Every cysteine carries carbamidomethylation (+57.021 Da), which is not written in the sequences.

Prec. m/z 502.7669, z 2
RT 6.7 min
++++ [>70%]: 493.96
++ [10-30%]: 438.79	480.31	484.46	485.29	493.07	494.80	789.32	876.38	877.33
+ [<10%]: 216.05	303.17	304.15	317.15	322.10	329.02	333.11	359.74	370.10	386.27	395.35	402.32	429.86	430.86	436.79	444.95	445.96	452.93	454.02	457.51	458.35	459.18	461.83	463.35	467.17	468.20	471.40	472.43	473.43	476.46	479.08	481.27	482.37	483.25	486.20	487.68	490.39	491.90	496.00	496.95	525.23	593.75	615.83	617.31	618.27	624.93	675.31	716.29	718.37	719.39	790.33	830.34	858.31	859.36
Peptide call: KSATHFTGR (confident)
Elemental formula: C43H69N15O13
Calculated monoisotopic mass: 1003.5199 Da
Precursor mass error: -0.7 ppm
Intensity explained: 48%
Cleavages seen: 7 of 8
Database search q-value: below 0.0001
Source protein: NAD(P)H-hydrate epimerase (Naxe, Q8K4Z3)
Location: 240-248
Protein's organism: Mus musculus
Order taken from the database: T7-G8
Peak labels:
216.05: b2+
333.11: y3+
429.86: y8-H2O++
438.79: y8++
480.31: y4+
493.96: p-H2O++
525.23: b5+
617.31: y5+
618.27: y5+ iso1
718.37: y6+
719.39: y6+ iso1
789.32: y7+
790.33: y7+ iso1
830.34: b8+
876.38: y8+
877.33: y8+ iso1

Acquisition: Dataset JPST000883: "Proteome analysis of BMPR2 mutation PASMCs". The sample was sourced from Mus musculus. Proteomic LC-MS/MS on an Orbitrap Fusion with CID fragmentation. Proteins were proteolysed with trypsin. Data acquired on Orbitrap Fusion ETD. Fragment m/z values are accurate only to about 0.5.